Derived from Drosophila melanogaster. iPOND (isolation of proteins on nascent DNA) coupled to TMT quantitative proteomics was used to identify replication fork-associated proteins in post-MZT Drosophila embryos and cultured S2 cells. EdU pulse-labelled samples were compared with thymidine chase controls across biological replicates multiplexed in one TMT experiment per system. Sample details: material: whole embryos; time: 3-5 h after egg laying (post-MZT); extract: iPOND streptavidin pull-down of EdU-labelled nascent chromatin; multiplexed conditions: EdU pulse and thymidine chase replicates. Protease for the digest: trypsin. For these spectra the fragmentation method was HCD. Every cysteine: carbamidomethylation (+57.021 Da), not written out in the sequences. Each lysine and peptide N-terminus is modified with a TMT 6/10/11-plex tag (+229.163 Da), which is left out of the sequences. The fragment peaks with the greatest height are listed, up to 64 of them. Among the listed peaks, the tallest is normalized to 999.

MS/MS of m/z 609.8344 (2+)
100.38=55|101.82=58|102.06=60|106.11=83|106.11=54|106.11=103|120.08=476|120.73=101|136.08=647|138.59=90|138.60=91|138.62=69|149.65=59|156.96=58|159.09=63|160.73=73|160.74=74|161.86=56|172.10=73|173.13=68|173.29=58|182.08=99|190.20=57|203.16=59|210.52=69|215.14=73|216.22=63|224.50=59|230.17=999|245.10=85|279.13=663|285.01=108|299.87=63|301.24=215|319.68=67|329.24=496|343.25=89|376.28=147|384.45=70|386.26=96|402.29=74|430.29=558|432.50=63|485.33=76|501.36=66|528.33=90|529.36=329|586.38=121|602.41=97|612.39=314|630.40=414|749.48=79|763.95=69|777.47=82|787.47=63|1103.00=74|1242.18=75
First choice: VTVTFYPY [99%]
Modified residues: only the fixed ones
Chemical formula: C58[13C]4H88N9[15N]O15
Theoretical neutral mass: 1217.6535 Da
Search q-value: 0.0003
Cleavage: one end was not made by the enzyme
Order taken from the database: none
Explained peaks:
mz,ion
120.08,imm F
136.08,imm Y
182.08,y1
230.17,tag ion
279.13,y2
301.24,a1
329.24,b1
402.29,a2
430.29,b2
501.36,a3
529.36,b3
602.41,a4
612.39,b4-H2O
630.40,b4
749.48,a5
777.47,b5